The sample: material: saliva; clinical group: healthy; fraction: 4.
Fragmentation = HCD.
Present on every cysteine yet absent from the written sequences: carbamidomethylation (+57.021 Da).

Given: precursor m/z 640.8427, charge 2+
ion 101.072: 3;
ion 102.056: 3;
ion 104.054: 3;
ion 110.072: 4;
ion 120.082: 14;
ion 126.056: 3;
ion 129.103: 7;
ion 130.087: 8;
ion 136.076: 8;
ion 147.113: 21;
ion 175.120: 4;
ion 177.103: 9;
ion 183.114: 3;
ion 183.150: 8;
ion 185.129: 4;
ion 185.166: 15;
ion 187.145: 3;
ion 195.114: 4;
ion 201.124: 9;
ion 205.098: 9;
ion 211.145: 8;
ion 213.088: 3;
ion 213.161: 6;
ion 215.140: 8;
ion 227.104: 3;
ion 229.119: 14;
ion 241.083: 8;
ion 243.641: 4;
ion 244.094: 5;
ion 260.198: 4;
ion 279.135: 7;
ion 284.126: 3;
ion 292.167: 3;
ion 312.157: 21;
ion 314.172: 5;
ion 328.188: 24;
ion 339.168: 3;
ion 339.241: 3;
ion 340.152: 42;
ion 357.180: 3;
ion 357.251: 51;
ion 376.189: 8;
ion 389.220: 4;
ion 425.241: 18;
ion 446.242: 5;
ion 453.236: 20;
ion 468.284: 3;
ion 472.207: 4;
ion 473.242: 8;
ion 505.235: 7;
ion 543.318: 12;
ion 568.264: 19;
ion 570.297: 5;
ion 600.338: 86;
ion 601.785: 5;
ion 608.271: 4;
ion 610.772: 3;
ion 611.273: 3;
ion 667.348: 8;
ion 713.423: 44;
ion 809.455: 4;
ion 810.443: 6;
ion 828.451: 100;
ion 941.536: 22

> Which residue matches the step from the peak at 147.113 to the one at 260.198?
The residue matching the gap of 113.085 is leucine or isoleucine (L/I), residue mass 113.084.

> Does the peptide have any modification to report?
Yep: cyclisation to pyroglutamate on the N-terminus.

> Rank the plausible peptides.
[Gln->pyro-Glu]-QEVIDLGGEPIK
How sure: 0.99

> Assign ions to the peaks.
  101.072 imm(Q)
  102.056 imm(E)
  129.103 y1-18
  130.087 y1-17
  147.113 y1
  183.150 internal PI-28
  185.166 internal VI-28
  201.124 internal EV-28
  211.145 internal PI
  213.088 a2
  213.161 internal VI
  227.104 internal EP
  229.119 internal EV
  241.083 b2
  244.094 internal GGE
  260.198 y2
  284.126 internal GEP
  312.157 a3
  328.188 internal VID
  339.241 y3-18
  340.152 b3
  357.180 internal LGGE
  357.251 y3
  425.241 a4
  453.236 b4
  468.284 y4-18
  543.318 y5
  568.264 b5
  600.338 y6
  713.423 y7
  810.443 y8-18
  828.451 y8
  941.536 y9

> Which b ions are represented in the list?
b2, b3, b4 and b5.